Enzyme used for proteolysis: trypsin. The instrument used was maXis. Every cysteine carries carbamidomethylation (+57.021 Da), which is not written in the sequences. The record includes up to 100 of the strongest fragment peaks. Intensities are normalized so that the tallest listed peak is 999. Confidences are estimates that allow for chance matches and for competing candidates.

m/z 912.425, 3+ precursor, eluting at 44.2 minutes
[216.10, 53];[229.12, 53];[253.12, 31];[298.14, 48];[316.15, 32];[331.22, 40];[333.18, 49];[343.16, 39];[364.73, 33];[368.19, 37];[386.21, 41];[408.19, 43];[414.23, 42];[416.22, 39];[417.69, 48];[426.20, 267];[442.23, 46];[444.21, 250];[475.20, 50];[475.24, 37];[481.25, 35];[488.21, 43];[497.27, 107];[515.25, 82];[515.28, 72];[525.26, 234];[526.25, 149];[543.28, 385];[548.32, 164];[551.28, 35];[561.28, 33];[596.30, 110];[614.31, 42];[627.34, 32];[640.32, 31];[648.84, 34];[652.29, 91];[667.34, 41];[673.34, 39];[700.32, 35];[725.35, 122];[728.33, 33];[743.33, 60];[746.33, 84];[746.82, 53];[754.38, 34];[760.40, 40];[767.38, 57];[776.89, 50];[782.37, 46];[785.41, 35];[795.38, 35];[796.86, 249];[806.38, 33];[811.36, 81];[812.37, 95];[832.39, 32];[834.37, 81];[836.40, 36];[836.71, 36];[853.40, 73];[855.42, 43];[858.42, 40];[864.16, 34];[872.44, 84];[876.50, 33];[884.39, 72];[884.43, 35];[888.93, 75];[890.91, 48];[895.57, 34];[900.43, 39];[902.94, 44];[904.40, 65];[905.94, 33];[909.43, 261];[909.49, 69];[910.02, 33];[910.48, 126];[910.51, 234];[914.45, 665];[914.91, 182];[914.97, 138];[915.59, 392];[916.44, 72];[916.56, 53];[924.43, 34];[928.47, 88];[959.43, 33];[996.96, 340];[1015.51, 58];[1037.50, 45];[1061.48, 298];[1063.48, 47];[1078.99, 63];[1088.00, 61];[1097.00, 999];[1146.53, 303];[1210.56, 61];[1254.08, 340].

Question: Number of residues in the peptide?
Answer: Residue count: 25.

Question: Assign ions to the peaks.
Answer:
internal SQ	216.10
b2	229.12
b3-H2O	298.14
b3	316.15
y2	331.22
internal VSQV	414.23
y7(2+)	417.69
b4-H2O	426.20
b4	444.21
y8(2+)	475.20
a5	515.28
b5-H2O	525.26
b5-NH3	526.25
b5	543.28
y4	561.28
b6-H2O	596.30
b6	614.31
b7-H2O	725.35
y13(2+)	746.33
y14(2+)	796.86
b8-H2O	812.37
y7	834.37
y15(2+)	853.40
y16(2+)	888.93
b9	959.43
y18(2+)	996.96
y19(2+)	1061.48
y20-H2O(2+)	1088.00
y20(2+)	1097.00
y21(2+)	1146.53
y22(2+)	1210.56
y23(2+)	1254.08

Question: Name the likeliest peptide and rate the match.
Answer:
- EVSQVAESEALTSDQLVDGTDDDRR: very strong, 99%

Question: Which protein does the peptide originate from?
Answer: DNA (cytosine-5)-methyltransferase 1 (DMT1, P34881), residues 291 to 315 (shared; other genes: 3).

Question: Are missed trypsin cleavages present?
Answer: 1 in total, after R24.

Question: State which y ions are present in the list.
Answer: y2, y4, y7, y8, y13, y14, y15, y16, y18, y19, y20, y21, y22 and y23.

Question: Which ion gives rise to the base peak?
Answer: m/z: 1097.00 | Ion: y20(2+) | Description: the last 20 residues (AESEALTSDQLVDGTDDDRR), charge 2+